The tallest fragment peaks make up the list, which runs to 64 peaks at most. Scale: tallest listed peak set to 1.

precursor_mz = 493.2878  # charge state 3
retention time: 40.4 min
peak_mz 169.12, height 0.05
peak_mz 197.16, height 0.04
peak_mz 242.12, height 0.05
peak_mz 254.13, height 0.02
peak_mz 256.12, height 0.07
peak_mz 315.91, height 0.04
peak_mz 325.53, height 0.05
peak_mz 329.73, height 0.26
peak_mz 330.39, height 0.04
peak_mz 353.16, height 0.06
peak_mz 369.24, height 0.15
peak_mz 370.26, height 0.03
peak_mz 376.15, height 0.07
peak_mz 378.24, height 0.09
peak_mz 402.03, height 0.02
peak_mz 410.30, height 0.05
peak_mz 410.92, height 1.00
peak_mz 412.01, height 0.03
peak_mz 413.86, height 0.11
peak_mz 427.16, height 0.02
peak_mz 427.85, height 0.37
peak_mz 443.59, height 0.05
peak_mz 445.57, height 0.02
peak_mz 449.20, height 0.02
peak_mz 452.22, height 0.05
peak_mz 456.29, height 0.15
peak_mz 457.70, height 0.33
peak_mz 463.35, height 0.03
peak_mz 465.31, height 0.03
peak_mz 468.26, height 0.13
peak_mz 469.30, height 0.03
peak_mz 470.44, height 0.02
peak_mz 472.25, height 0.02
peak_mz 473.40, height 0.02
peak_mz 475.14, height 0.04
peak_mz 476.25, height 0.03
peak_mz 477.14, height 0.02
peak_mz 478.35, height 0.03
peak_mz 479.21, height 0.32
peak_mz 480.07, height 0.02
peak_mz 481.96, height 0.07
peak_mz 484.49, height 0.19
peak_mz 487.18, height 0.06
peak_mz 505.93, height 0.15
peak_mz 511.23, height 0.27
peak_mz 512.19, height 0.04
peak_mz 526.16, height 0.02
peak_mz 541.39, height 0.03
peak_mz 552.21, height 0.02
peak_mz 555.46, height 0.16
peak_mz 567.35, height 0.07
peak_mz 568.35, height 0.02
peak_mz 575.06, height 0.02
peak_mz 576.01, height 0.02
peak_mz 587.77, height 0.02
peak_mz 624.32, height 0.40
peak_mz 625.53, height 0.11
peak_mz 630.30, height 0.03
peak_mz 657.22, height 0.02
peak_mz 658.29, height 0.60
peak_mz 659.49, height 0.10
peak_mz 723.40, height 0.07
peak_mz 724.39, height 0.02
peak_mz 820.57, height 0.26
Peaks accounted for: y2-H2O 254.13, b3^2+ 256.12, b4^2+ 329.73, y3 369.24, y3 M+1 370.26, b5^2+ 378.24, y8^2+ 410.92, b6^2+ 427.85, b7^2+ 456.29, y4 468.26, y4 M+1 469.30, y9^2+ 484.49, b8^2+ 505.93, b3 511.23, b3 M+1 512.19, b9^2+ 555.46, y5 567.35, y5 M+1 568.35, y6 624.32, b4 658.29, y7 723.40, y7 M+1 724.39, y8 820.57
Best match: [+229.1629]-GSHFPVGVVPPR
Conf.: 0.99
Chemical formula: C66[13C]4H109N18[15N]O16; Cleavages seen: 7 of 11; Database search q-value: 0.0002; Source protein: Pleckstrin homology domain-containing family A member 5 (PLEKHA5, Q9HAU0); Residues: 841-852; Measured neutral mass: 1476.842 Da; Order not shown by the fragments: G1-H3, P10-R12

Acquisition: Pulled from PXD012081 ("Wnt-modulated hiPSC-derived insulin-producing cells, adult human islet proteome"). Species sampled: Homo sapiens. Experimental condition: run type: fraction series; material: hiPSC-derived pancreatic endocrine cells and adult pancreatic islets (mixed in TMT pool); extract: basic pH reversed-phase peptide fraction. Digest: trypsin. Fragment spectra were generated by CID and measured on Orbitrap Fusion. Low-resolution MS/MS; allow 0.5 m/z on fragment masses.